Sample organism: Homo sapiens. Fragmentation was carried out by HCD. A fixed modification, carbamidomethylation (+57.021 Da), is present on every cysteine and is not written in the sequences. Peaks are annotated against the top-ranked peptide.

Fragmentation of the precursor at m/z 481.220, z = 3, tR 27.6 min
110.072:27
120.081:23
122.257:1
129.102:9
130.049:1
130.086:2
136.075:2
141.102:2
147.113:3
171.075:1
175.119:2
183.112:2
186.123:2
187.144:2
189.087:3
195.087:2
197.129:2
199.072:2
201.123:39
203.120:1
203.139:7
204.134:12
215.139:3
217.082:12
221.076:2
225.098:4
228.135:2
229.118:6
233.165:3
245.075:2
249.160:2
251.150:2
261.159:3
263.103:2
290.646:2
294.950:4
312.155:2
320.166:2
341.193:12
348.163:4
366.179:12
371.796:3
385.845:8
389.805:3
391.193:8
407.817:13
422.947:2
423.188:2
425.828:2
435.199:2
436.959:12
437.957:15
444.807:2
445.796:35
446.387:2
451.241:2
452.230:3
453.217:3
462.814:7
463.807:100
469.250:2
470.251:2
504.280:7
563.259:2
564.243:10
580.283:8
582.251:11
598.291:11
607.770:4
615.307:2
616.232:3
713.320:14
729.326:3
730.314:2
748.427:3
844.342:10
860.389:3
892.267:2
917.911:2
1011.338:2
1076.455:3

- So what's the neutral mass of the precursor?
  1440.638 Da, calculated as (m/z − 1.00728) × 3.

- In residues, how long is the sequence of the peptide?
  The peptide has 12 residues.

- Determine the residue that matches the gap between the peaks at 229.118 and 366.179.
  The two peaks differ by 137.061; this matches histidine (H), residue mass 137.059.

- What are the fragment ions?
  201.123: a2; 110.072: imm. H; 120.081: imm. F; 713.320: y6; 341.193: y3; 204.134: y2; 366.179: b3; 217.082: SE internal; 582.251: b5; 598.291: y5; 844.342: b7; 564.243: b5-18; 129.102: y1-18; 580.283: y5-18; 229.118: b2; 225.098: HS internal; 348.163: b3-18; 189.087: SE-28 internal; 147.113: y1; 860.389: y7; 452.230: y4-17; 729.326: b6; 1076.455: y9; 263.103: FD internal; 435.199: b4-18; 199.072: SE-18 internal; 469.250: y4; 451.241: y4-18; 130.086: y1-17; 251.150: LH internal; 186.123: y2-18; 290.646: y5-18^2+; 195.087: HG internal; 245.075: DE internal

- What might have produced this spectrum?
  DLHSEFDEQHGK, probability 90%

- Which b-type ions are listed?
  b2, b3, b5, b6 and b7.

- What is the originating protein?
  Vesicle-trafficking protein SEC22b (SEC22B, O75396), residues 90 to 101.